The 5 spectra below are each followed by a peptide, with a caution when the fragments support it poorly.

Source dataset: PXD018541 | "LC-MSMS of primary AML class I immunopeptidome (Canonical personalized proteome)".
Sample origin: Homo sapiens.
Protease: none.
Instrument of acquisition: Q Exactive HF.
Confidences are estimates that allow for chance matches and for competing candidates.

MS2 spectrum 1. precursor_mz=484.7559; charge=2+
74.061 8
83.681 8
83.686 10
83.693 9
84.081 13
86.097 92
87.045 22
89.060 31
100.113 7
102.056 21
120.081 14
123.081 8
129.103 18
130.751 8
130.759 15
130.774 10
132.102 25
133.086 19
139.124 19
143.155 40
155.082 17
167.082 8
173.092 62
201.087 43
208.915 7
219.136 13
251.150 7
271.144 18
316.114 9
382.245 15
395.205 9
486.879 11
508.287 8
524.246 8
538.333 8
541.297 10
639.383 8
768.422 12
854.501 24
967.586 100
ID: AEETGVHII (prob. 0.95)
Precursor error: -0.2 ppm
Taxon: Homo sapiens
Residues whose order the peaks leave open: A1-E2, G5-V6, H7-I8
Annotated peaks: 74.06 (imm. T), 86.10 (imm. L/I), 102.06 (imm. E), 132.10 (y1), 173.09 (a2), 201.09 (b2), 382.25 (y3), 395.21 (internal-TGVH), 538.33 (y5), 639.38 (y6), 768.42 (y7)

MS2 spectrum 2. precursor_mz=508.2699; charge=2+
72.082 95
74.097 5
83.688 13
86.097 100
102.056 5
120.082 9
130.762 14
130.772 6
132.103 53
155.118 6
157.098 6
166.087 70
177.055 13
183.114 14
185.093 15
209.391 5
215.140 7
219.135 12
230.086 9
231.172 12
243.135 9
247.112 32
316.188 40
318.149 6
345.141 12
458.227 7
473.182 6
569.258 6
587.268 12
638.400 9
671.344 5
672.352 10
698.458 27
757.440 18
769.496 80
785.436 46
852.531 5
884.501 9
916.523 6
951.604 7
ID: LETNEIPSL (prob. 0.99)
Precursor error: +1.9 ppm
Taxon: Homo sapiens
Residues whose order the peaks leave open: L1-E2, T3-N4
Annotated peaks: 86.10 (imm. L/I), 102.06 (imm. E), 132.10 (y1), 215.14 (a2), 219.14 (y2), 243.14 (b2), 316.19 (y3), 345.14 (internal-ETN), 458.23 (b4), 569.26 (b5-H2O), 587.27 (b5)

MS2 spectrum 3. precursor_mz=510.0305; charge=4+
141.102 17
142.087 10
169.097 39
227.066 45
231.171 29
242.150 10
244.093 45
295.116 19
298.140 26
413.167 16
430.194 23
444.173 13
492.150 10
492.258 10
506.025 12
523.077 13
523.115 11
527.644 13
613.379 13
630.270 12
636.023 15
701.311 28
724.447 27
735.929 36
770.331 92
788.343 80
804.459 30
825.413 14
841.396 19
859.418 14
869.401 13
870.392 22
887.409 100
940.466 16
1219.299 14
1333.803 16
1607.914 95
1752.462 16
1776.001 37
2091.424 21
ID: IQRTPKIQVYSRHPAEN (prob. 0.90)
Precursor error: +0.7 ppm
Taxon: Homo sapiens
Residues whose order the peaks leave open: I1-Q2, R3-K6, I7-R12, P14-A15, E16-N17
Annotated peaks: 242.15 (b2), 244.09 (y2-H2O), 298.14 (internal-PAE), 413.17 (y4-NH3), 430.19 (y4), 724.45 (b6), 735.93 (b12^2+), 804.46 (b13^2+), 1607.91 (b13), 1776.00 (b15)

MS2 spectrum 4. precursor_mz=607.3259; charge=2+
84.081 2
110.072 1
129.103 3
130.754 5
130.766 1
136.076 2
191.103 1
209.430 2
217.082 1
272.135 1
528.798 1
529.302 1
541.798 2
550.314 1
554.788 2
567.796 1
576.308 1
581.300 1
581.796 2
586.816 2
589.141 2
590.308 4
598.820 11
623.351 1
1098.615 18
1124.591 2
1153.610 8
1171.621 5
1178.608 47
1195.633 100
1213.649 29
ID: DRYRRIYTA (prob. 0.85) or none of these (prob. 0.15)
Precursor error: +0.7 ppm
Taxon: Homo sapiens
Residues whose order the peaks leave open: Y3-R4, R5-Y7
Annotated peaks: 136.08 (imm. Y), 191.10 (y2), 272.14 (b2), 623.35 (y5), 1098.62 (y8), 1124.59 (b8), 1213.65 (precursor)

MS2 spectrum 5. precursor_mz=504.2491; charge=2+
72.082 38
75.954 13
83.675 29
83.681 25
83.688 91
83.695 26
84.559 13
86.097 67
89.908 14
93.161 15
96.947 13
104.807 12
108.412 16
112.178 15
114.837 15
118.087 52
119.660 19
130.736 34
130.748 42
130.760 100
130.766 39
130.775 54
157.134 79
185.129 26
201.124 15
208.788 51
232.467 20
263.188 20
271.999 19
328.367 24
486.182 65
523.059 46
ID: no reliable match